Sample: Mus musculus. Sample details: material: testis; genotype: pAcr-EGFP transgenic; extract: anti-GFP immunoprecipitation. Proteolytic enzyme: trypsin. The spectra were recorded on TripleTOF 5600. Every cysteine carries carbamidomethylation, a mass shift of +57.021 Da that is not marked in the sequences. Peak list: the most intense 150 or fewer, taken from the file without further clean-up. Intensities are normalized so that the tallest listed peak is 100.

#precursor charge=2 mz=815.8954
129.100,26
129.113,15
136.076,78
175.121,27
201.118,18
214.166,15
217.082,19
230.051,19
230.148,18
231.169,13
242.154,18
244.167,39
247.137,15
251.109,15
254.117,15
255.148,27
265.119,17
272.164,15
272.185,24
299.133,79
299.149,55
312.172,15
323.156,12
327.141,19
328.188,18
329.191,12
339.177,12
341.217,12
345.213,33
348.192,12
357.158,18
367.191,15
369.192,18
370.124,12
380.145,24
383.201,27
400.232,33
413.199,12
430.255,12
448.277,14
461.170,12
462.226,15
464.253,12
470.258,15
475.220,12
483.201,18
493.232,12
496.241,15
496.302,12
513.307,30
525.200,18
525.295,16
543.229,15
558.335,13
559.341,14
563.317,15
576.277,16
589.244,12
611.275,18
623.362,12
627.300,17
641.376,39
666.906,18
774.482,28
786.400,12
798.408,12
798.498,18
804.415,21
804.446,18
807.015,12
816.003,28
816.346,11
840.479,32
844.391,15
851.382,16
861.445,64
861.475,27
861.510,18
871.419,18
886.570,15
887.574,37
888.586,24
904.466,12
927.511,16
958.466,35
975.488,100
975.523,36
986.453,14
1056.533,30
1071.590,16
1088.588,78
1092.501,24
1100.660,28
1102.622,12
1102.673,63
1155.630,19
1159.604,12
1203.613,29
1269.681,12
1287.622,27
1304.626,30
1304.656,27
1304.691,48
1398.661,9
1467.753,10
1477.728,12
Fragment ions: 175.121 y1, 400.232 y3, 513.307 y4, 641.376 y5, 804.446 y6, 861.445 y7, 975.488 y8, 1088.588 y9, 1203.613 y10, 1304.656 y11, 1467.753 y12, 327.141 b2, 255.148 y2-NH3, 383.201 y3-NH3, 958.466 y8-NH3, 1287.622 y11-NH3, 525.200 b4-H2O, 299.133 a2, 380.145 int(YTD), 493.232 int(YTDL), 129.113 Imm-R, 136.076 Imm-Y
Leading candidate: YYTDLNGYQIQPR
Probability: 0.99
Mods: none
Mass error: -1.5 ppm
Protein: Alpha-mannosidase 2 (Man2a1, P27046)
Position in protein: 893-905
Taxon: Mus musculus
Observed mass: 1629.776 Da